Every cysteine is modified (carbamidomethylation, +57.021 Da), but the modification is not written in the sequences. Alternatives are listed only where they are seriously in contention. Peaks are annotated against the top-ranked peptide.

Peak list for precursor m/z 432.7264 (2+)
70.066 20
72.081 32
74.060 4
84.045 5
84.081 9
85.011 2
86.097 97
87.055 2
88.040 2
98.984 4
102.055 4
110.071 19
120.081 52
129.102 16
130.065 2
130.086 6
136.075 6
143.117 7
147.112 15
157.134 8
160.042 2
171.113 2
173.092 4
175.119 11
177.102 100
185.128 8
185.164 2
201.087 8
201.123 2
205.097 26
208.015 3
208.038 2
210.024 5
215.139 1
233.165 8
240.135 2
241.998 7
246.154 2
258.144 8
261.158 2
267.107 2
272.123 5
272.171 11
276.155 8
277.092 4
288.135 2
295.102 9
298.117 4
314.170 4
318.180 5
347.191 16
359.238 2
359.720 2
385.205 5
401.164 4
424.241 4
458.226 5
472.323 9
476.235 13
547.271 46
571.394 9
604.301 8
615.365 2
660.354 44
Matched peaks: [(147.112, "y1"), (276.155, "y2"), (347.191, "y3"), (476.235, "y4"), (547.271, "y5"), (660.354, "y6"), (205.097, "b2"), (318.180, "b3"), (129.102, "y1-H2O"), (130.086, "y1-NH3"), (258.144, "y2-H2O"), (458.226, "y4-H2O"), (177.102, "a2"), (157.134, "int. LA-CO"), (173.092, "int. AE-CO"), (185.128, "int. LA"), (201.087, "int. AE"), (233.165, "int. FL-CO"), (261.158, "int. FL"), (272.123, "int. AEA"), (314.170, "int. LAE"), (385.205, "int. LAEA"), (401.164, "int. AEAE"), (84.045, "Imm-E-H2O"), (84.081, "Imm-K-NH3"), (86.097, "Imm-L/I"), (102.055, "Imm-E"), (120.081, "Imm-F")]
Rank 1: GFLAEAEK
Probability: 0.99
Mass error: -0.7 ppm
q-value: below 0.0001
Protein: Phosphoglycerate kinase (pgk, A0A9R0NVD3)

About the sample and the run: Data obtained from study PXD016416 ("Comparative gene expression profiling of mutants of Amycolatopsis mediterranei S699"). The sample derives from Amycolatopsis mediterranei S699. Experimental condition: material: cells. Digestion protease: trypsin. Source instrument: Q Exactive.